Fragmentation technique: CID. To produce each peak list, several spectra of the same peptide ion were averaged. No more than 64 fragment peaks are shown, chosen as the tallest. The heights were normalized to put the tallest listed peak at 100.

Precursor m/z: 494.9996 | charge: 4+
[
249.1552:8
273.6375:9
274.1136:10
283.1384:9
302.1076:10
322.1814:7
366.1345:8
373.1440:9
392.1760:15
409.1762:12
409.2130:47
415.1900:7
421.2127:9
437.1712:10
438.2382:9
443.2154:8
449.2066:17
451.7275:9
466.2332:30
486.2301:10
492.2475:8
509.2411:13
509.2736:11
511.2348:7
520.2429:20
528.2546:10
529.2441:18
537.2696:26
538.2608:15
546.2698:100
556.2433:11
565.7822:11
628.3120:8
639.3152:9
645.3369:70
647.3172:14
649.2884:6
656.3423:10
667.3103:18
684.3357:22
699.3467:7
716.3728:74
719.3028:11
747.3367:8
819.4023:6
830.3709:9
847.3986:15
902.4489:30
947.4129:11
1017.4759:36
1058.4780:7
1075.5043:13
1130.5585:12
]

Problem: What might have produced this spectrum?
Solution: KAEHAFYLDWAVHSFR 0.99

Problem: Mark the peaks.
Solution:
| m/z | ion |
|---|---|
| 273.6375 | y4++ |
| 274.1136 | DW-CO internal |
| 283.1384 | b7+++ |
| 302.1076 | DW internal |
| 322.1814 | y2 |
| 373.1440 | DWA internal |
| 392.1760 | YLD internal |
| 409.1762 | AEHA internal |
| 409.2130 | y3 |
| 415.1900 | LDW internal |
| 438.2382 | a4 |
| 443.2154 | y7-NH3++ |
| 449.2066 | b4-NH3 |
| 451.7275 | y7++ |
| 466.2332 | b4 |
| 486.2301 | LDWA internal |
| 509.2411 | y8++ |
| 509.2736 | a5 |
| 520.2429 | b5-NH3 |
| 528.2546 | y4-H2O |
| 529.2441 | y4-NH3 |
| 537.2696 | b5 |
| 538.2608 | b9++ |
| 546.2698 | y4 |
| 565.7822 | y9++ |
| 628.3120 | y5-NH3 |
| 645.3369 | y5 |
| 647.3172 | y10++ |
| 656.3423 | a6 |
| 667.3103 | b6-NH3 |
| 684.3357 | b6 |
| 699.3467 | y6-NH3 |
| 716.3728 | y6 |
| 819.4023 | a7 |
| 830.3709 | b7-NH3 |
| 847.3986 | b7 |
| 902.4489 | y7 |
| 1017.4759 | y8 |
| 1058.4780 | b9-NH3 |
| 1075.5043 | b9 |
| 1130.5585 | y9 |

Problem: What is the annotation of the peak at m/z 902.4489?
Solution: Peak at m/z 902.4489, assigned y7: the last 7 residues (WAVHSFR), charge 1+.

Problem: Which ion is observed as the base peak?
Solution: m/z 546.2698 is due to y4, that is, the last 4 residues (HSFR), charge 1+.

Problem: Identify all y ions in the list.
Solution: y2, y3, y4, y5, y6, y7, y8, y9 and y10.

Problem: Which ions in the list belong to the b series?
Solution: b4, b5, b6, b7 and b9.